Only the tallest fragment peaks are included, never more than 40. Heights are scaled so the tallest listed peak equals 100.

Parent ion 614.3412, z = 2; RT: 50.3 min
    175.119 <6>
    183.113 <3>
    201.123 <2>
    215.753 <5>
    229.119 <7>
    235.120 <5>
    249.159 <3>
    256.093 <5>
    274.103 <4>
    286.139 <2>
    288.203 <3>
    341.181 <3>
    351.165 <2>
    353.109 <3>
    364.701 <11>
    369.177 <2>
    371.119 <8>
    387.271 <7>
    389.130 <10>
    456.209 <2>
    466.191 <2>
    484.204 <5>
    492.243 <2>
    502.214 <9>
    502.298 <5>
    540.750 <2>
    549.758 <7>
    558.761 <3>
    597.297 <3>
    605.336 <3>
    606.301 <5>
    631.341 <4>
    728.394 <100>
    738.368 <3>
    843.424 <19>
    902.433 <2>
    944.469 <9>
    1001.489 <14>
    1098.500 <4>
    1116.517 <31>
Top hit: HPTFITSPSLK (confidence 0.50); alternatively another sequence or form (confidence 0.50)
Neutral mass: 1226.668 Da
Explained peaks: 235.120 (b(2) +HP), 605.336 (p-H2O²⁺)

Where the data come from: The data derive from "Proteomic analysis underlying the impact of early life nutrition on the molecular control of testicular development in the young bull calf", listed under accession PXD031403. organism=Bos taurus. Recorded for this sample: material: testes parenchyma. Peptides were generated by digestion with trypsin. Mass spectrometer: Q Exactive. Fragmentation method: HCD.